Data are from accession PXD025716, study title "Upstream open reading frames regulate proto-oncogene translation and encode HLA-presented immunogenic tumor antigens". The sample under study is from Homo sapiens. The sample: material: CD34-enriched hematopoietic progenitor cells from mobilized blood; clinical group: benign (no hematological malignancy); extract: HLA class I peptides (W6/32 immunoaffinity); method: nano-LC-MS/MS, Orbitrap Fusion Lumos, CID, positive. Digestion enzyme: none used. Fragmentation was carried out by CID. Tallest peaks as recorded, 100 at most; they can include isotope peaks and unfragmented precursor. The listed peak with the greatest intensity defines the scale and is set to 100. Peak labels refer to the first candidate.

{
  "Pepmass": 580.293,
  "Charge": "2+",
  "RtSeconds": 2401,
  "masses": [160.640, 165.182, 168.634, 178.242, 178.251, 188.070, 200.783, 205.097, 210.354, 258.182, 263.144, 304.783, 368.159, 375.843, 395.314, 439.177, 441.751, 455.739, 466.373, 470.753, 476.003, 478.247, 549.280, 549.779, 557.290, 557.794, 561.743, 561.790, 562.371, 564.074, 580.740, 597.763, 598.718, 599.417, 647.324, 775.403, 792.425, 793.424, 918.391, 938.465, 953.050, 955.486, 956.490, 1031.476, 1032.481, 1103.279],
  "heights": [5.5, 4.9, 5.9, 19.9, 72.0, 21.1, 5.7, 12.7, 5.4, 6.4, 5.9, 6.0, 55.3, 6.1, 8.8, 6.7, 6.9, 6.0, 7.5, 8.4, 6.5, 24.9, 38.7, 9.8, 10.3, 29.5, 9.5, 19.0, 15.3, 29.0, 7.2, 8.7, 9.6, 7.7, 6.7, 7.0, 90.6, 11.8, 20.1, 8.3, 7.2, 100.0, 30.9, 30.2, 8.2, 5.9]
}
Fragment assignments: y1 (205.097), y2 (368.159), y7 (918.391), y8 (1031.476), b7 (792.425), b8 (955.486), b8^2 (478.247), b7-NH3 (775.403), b8-NH3 (938.465), b7 iso1 (793.424), b8 iso1 (956.490), y8 iso1 (1032.481)
Putative peptide: KIKGSYDYW (99%)
PTMs: none; Bonds covered: 4 of 8; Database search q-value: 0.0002; Protein's organism: Homo sapiens; Observed mass: 1158.571 Da